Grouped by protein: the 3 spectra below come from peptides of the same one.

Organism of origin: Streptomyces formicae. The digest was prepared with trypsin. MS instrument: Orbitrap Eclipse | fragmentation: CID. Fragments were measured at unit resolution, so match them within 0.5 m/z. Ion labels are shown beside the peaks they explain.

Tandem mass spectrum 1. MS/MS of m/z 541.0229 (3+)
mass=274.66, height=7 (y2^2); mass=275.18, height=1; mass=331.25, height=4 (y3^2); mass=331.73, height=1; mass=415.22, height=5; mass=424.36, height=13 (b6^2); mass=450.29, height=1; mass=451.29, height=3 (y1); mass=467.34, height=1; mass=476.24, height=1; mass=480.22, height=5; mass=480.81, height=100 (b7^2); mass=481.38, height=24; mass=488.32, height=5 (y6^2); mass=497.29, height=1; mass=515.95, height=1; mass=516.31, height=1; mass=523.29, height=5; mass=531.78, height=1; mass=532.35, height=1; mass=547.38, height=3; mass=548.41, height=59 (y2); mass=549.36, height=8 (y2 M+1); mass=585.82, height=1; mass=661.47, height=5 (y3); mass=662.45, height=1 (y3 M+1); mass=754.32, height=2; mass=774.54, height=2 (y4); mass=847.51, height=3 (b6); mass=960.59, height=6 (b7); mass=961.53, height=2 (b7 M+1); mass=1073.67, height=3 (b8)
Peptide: [TMTpro]-AGITTVIIPK[TMTpro]
How sure: firm

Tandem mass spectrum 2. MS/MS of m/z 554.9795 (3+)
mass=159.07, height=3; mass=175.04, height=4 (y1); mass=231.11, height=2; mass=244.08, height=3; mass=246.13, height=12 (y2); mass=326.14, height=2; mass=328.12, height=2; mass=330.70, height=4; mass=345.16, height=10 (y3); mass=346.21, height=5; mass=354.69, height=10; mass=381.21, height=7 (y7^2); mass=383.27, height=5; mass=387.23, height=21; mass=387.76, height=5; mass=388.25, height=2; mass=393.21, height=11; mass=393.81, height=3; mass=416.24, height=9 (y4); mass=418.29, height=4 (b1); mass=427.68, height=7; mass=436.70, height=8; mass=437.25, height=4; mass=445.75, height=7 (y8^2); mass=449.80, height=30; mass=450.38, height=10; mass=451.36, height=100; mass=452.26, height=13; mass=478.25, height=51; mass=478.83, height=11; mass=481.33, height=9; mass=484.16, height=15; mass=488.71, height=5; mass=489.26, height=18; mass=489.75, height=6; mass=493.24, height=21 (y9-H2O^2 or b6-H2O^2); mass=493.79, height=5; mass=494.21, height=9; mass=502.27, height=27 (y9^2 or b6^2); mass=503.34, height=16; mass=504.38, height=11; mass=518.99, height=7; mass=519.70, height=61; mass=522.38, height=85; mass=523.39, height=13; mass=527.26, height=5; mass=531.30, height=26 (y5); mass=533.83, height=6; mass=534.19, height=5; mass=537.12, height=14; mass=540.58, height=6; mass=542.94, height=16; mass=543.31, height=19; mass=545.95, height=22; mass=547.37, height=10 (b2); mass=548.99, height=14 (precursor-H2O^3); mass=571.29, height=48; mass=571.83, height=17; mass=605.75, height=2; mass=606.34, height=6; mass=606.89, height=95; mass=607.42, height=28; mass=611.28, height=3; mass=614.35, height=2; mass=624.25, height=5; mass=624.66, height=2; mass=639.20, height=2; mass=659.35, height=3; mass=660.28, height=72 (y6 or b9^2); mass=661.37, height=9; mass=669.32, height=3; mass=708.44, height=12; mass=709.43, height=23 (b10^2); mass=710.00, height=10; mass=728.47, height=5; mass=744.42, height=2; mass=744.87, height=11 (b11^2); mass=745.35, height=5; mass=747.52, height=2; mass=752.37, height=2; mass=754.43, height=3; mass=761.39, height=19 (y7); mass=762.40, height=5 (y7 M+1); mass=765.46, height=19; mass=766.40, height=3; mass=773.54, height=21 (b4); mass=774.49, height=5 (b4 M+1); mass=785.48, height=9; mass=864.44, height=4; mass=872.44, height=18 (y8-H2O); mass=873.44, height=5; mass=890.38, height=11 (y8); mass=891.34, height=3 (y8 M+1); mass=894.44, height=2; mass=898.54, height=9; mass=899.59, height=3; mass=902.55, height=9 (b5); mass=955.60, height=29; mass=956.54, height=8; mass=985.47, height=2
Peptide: [TMTpro]-IELLETEDAVAR
How sure: firm

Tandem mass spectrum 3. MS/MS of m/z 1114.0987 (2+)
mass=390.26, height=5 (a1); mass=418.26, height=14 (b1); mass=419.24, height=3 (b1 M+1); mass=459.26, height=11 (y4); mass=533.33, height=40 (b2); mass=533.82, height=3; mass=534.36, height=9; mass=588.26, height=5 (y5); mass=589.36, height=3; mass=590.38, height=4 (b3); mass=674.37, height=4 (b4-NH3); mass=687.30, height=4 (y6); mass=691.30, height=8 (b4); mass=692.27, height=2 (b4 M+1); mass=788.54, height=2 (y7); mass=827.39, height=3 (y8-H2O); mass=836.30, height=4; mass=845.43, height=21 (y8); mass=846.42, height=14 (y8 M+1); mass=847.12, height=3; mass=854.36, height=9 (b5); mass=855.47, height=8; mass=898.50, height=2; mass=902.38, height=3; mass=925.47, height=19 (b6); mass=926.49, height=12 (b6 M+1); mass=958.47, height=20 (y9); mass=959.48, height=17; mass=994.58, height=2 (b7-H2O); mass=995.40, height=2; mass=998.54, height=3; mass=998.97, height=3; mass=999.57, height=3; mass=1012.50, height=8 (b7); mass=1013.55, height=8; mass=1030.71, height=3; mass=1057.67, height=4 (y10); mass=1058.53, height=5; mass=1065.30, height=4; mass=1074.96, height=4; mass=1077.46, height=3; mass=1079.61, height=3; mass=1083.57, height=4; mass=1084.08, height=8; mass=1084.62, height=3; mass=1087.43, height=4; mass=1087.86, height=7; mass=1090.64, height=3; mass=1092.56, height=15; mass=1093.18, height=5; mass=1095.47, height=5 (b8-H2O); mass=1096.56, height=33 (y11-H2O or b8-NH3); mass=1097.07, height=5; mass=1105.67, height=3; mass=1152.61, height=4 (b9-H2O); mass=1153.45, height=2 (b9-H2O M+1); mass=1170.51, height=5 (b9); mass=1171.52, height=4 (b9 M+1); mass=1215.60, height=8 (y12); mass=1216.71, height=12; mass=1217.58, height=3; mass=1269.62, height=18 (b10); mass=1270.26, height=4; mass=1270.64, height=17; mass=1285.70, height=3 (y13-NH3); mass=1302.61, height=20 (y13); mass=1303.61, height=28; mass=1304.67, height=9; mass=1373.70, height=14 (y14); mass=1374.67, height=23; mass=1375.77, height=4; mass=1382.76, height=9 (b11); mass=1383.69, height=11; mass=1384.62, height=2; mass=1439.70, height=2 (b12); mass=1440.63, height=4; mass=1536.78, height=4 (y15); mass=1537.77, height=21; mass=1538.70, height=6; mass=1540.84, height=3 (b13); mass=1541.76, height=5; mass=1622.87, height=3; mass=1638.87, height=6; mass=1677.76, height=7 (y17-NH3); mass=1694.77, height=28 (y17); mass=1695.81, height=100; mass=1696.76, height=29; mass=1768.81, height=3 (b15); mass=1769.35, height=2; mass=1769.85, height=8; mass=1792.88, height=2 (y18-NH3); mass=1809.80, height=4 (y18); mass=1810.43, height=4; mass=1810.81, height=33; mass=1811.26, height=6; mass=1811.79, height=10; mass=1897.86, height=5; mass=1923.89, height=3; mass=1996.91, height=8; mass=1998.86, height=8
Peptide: [TMTpro]-IDGTYASTGVLGTVEQVGR
How sure: firm

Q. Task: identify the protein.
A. Lon protease (lon, A0A291QFG1).

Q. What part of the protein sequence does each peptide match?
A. IDGTYASTGVLGTVEQVGR (62-80), IELLETEDAVAR (180-191), AGITTVIIPK (750-759).

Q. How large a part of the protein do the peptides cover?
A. 5% of the protein: 41 of 803 residues.